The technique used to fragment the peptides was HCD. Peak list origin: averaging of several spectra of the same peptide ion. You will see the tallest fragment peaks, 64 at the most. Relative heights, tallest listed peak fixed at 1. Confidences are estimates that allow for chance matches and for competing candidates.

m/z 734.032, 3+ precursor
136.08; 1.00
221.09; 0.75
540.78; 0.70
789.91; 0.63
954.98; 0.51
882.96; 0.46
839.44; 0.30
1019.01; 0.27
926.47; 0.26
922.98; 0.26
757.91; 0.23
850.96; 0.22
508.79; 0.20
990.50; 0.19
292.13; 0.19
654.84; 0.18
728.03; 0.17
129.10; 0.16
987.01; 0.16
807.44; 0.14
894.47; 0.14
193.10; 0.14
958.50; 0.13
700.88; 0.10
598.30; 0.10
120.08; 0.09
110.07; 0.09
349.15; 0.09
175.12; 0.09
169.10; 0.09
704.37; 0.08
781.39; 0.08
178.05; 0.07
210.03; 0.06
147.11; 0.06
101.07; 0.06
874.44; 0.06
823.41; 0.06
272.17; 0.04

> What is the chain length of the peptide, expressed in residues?
Residue count: 21.

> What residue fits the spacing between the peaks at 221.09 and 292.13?
The spacing comes out at 71.04. That corresponds to alanine (A), residue mass 71.04.

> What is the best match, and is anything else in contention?
YGAGSSVNGVIDTRYGALM[Oxidation]PR
Probability correct: 99%
Alternative assignments: none found

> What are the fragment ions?
136.08 imm Y | 221.09 b2 | 540.78 y9++ | 789.91 y14++ | 954.98 y18++ | 882.96 y16++ | 839.44 y15++ | 1019.01 y20++ | 926.47 y17++ | 922.98 y18-CH4SO++ | 757.91 y14-CH4SO++ | 850.96 y16-CH4SO++ | 508.79 y9-CH4SO++ | 990.50 y19++ | 292.13 b3 | 654.84 y11++ | 728.03 p-H2O+++ | 987.01 y20-CH4SO++ | 807.44 y15-CH4SO++ | 894.47 y17-CH4SO++ | 193.10 a2 | 958.50 y19-CH4SO++ | 598.30 y10++ | 349.15 b4 | 175.12 y1 | 704.37 y12++ | 781.39 y14-NH3++ | 874.44 y16-NH3++ | 823.41 y7 | 272.17 y2

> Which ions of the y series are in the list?
y1, y2, y7, y9, y10, y11, y12, y14, y15, y16, y17, y18, y19 and y20.